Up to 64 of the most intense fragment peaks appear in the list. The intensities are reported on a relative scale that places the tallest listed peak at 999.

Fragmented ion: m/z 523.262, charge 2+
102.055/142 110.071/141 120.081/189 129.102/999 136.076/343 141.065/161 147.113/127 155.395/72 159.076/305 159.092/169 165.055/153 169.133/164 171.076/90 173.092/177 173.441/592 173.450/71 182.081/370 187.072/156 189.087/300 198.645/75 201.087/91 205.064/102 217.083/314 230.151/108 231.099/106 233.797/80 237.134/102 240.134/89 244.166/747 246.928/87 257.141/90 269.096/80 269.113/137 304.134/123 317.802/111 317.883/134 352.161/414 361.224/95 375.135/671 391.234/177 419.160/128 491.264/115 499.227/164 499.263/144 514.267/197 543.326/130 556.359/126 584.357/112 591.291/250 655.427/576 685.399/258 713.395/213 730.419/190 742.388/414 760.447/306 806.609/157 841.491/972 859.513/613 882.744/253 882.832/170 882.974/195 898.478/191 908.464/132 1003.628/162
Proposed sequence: M(ox)GVDVHFPK
Confidence in the match: 99%
Chemical formula: C47H72N12O13S; Explained intensity: 27%; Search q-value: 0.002; Precursor neutral mass: 1044.509 Da; Order not fixed by the main ion series: V5-H6
Matched peaks: [(147.113, "y1"), (244.166, "y2"), (391.234, "y3"), (742.388, "y6"), (898.478, "y8"), (205.064, "b2"), (304.134, "b3"), (419.160, "b4"), (129.102, "y1-H2O"), (141.065, "b2-CH4SO"), (240.134, "b3-CH4SO"), (591.291, "b6-CH4SO"), (491.264, "prec-CH4SO(2+)"), (110.071, "imm H"), (120.081, "imm F")]

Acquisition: The sample derives from Homo sapiens. HLA class I immunopeptidome of a patient-derived epithelioid mesothelioma cell line, explored to find candidate tumor antigens (cancer testis antigens, endogenous retrovirus-derived and modified peptides) for vaccines. HLA-I peptides were immunoprecipitated from one cell line and fractionated into 10 pooled RP-HPLC fractions, each analysed by LC-MS/MS. Protease treatment was omitted before the peptides were measured. Data acquired on Orbitrap Fusion.